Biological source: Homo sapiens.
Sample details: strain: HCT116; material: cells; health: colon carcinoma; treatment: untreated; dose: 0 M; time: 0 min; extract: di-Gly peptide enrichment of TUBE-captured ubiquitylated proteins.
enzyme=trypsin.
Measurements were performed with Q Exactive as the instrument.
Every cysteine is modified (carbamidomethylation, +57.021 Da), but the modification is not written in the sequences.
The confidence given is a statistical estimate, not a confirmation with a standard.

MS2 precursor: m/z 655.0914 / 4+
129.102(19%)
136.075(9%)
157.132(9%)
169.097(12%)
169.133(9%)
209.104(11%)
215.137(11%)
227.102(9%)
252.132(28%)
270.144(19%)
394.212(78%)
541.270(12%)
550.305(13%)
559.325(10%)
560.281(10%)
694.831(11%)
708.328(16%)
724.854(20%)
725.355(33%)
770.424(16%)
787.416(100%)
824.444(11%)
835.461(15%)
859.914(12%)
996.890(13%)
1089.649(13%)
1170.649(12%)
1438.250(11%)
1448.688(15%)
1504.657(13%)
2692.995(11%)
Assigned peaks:
- y7, 787.42
- y7²⁺, 394.21
- b2 +AH, 209.10
- b6, 708.33
- b12, 1448.69
- b12²⁺, 724.85
- y1-H2O, 129.10
- internal-PA, 169.10
- internal-TL, 215.14
- internal-PE, 227.10
- internal-PAT-H2O, 252.13
- internal-PAT, 270.14
- b12²⁺ M+1, 725.36
Call: AHEEQLK[GG]EAQAVPATLPELEATK
Probability: 0.60
Could also be: other (prob. 0.40)